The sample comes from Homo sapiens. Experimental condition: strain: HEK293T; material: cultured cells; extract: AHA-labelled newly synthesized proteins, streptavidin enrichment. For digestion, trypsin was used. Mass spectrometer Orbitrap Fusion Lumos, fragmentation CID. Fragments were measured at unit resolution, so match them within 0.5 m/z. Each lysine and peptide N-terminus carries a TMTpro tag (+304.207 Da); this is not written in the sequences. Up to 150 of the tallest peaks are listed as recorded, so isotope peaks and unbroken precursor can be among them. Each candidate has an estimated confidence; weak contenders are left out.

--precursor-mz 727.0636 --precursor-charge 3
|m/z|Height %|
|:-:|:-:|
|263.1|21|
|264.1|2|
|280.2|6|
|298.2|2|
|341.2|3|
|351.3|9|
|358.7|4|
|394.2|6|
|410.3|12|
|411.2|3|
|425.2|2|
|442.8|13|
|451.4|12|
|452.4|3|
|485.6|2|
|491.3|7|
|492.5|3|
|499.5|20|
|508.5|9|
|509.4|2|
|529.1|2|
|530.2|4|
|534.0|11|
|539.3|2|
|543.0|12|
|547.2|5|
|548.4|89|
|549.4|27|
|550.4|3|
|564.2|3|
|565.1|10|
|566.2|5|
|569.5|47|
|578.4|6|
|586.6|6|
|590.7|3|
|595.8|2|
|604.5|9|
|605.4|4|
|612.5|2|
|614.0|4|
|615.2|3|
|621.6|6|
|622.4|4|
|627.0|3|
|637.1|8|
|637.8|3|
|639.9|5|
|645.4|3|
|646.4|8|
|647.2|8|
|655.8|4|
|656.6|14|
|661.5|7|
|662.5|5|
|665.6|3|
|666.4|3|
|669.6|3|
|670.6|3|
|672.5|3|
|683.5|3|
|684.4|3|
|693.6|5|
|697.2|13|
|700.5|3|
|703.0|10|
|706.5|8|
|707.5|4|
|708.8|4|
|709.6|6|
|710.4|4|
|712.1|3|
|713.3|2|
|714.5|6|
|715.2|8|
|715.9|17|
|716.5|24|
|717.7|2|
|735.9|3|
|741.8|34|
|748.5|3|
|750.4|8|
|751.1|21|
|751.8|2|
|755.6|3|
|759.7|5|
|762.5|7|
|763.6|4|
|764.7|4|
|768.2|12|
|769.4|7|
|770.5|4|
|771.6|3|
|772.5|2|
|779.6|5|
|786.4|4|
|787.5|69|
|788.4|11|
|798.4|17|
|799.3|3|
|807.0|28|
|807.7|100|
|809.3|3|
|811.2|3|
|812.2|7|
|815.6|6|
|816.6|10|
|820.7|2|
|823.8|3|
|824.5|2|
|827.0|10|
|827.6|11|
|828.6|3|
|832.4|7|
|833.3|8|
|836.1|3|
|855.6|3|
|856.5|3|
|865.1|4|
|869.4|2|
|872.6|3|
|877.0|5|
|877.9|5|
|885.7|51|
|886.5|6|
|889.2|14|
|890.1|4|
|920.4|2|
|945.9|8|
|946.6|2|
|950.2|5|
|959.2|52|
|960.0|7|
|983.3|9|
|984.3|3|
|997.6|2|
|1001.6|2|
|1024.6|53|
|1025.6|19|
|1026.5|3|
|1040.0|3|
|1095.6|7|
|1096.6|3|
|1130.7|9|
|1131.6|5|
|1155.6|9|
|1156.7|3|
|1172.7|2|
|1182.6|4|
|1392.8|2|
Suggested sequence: GEPGAAPLSAPAFSLVFPF
Reliability: probable
Mods: only the fixed ones | Elemental formula: C99[13C]7H156N20[15N]2O27 | Theoretical neutral mass: 2178.1686 Da | Precursor error: +0.2 ppm | Cleavages seen: 9 of 18 | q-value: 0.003 | Taxon: Homo sapiens | Measured neutral mass: 2178.169 Da | Specificity: one end was not made by the enzyme | Order taken from the database: G1-G4, P11-V16, P18-F19
What each peak is:
787.5,b6+
1024.6,y9+
959.2,b17++
885.7,b16++
569.5,b10-H2O++
716.5,b5+
263.1,y2+
499.5,b8++
1025.6,y9+ isotope
442.8,b7++
543.0,b9++
410.3,y3+
788.4,b6+ isotope
534.0,b9-H2O++
827.0,b15-H2O++
1155.6,b10+
604.5,y5-H2O+
1095.6,y10+
1182.6,y11+
605.4,y5-H2O+ isotope
645.4,b4+
1096.6,y10+ isotope
1156.7,b10+ isotope
411.2,y3+ isotope
997.6,b8+
1392.8,y13+
717.7,b5+ isotope